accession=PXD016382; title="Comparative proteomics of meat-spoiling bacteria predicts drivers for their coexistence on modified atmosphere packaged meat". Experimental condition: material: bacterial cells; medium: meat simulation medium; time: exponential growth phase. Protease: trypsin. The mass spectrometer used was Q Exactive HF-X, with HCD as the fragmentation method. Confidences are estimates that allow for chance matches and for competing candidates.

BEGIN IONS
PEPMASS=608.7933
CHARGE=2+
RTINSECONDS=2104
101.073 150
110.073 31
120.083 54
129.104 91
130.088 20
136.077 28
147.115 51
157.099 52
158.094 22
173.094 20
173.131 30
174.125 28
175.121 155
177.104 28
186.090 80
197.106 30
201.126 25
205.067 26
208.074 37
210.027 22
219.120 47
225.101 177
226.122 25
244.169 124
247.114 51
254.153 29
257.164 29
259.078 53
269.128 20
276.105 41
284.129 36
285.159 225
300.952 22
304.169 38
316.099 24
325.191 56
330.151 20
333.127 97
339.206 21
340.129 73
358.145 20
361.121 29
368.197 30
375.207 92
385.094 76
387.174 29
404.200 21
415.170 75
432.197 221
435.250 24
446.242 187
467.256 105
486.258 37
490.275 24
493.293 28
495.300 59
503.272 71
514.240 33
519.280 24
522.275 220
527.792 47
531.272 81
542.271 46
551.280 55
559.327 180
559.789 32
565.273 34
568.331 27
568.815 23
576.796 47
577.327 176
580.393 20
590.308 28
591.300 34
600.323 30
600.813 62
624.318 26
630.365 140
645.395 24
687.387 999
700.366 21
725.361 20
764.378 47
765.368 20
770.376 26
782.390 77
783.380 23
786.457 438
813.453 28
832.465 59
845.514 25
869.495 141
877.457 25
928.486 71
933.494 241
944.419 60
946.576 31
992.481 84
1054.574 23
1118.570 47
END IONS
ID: SHDIDVM[+15.9949]IDR (confidence 0.90)
Mass error: +13.7 ppm
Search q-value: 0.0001
Residues the ladder does not order: I4-D9
Ion assignments:
Imm-H 110.073
y1-NH3 158.094
y1 175.121
a2 197.106
b2 225.101
b3 340.129
y9 2+ 565.273
parent-CH4SO 2+ 576.796
y7-CH4SO 813.453
y7 877.457
y8-CH4SO 928.486
y8 992.481
Likely interfering peptide: VGQM[+15.9949]VGALAAER, charge 2, m/z 609.33; its peaks: b2 157.099, b3 285.159, b4 432.197, y4 446.242, y5 559.327, y6 630.365, y7 687.387, y8 786.457, y9 933.494, y11 1118.570